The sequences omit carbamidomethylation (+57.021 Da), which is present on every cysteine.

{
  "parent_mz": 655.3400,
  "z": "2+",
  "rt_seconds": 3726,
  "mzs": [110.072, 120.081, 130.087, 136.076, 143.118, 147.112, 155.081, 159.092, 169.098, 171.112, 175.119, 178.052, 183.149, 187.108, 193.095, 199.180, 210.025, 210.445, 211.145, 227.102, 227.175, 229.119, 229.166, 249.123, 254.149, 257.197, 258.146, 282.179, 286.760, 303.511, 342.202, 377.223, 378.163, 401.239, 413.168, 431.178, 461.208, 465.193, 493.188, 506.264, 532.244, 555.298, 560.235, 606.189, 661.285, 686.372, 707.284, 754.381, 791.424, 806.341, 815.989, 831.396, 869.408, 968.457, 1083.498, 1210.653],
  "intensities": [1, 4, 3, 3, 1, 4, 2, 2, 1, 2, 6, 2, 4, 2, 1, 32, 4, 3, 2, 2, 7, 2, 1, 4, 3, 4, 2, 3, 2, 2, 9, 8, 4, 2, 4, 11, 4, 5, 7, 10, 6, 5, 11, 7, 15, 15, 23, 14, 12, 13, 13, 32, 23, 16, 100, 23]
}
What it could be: {"LIDVDTFEVMK": 0.99}
PTMs: none
Elemental formula: C59H96N12O19S
Monoisotopic mass: 1308.6635 Da
Precursor mass error: +1.5 ppm
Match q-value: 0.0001
Protein match: Eukaryotic translation initiation factor 3 subunit I (CHLRE_03g194400v5, A8IWL4)
Species: Chlamydomonas reinhardtii
Neutral mass: 1308.665 Da
Stretches of unproven order: T6-F7, V9-M10
Peaks accounted for:
mz,ion
1083.498,y9
199.180,a2
869.408,y7
754.381,y6
431.178,internal DVDT
506.264,y4
342.202,b3
377.223,y3
227.175,b2
120.081,F immonium
378.163,internal TFE
249.123,internal TF
147.112,y1
130.087,y1-NH3
229.119,internal ID

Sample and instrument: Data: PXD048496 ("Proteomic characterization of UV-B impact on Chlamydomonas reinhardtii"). Sample source (organism): Chlamydomonas reinhardtii. Sample conditions: material: cells, membrane-enriched pellet; treatment: control (UV-B blocked); time: 16 h; medium: High Salt Medium. Enzymatic digestion was performed using trypsin. The instrument used was Q Exactive HF.